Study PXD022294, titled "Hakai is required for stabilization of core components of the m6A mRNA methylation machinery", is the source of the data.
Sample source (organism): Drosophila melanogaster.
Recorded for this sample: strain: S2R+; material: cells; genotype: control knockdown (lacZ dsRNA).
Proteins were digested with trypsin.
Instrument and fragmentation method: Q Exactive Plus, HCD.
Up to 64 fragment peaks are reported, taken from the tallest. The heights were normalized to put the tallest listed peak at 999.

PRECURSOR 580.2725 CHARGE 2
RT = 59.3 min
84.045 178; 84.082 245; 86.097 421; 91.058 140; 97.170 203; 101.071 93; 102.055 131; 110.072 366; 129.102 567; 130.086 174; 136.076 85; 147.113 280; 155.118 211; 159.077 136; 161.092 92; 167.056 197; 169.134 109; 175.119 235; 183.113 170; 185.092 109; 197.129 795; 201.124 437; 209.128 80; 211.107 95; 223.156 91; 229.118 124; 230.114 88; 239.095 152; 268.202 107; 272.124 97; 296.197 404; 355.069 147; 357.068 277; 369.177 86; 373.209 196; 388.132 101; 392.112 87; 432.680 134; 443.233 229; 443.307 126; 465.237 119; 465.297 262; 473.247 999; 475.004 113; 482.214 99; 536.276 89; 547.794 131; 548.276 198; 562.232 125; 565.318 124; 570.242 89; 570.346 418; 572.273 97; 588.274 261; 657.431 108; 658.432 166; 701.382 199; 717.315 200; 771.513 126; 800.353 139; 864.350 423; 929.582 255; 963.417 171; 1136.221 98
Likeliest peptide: [+26.0157]-LGVM[+15.9949]EDPSNR
Chance of being right: 85%
Other contenders: -
Modified residues: an acetaldehyde adduct on the N-terminus and oxidation on M4
Theoretical neutral mass: 1158.5339 Da
Matched intensity: 42%
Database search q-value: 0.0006
Residues whose order the peaks leave open: L1-G2, P7-N9
Identified fragments: 84.045 = immonium E-H2O, 86.097 = immonium L/I, 102.055 = immonium E, 169.134 = a2, 175.119 = y1, 197.129 = b2, 268.202 = a3, 296.197 = b3, 392.112 = int M[+15.9949]ED, 432.680 = y7++, 443.233 = b4, 473.247 = y4, 482.214 = y8++, 548.276 = parent-CH4SO++, 572.273 = b5, 588.274 = y5, 717.315 = y6, 800.353 = y7-CH4SO, 864.350 = y7, 963.417 = y8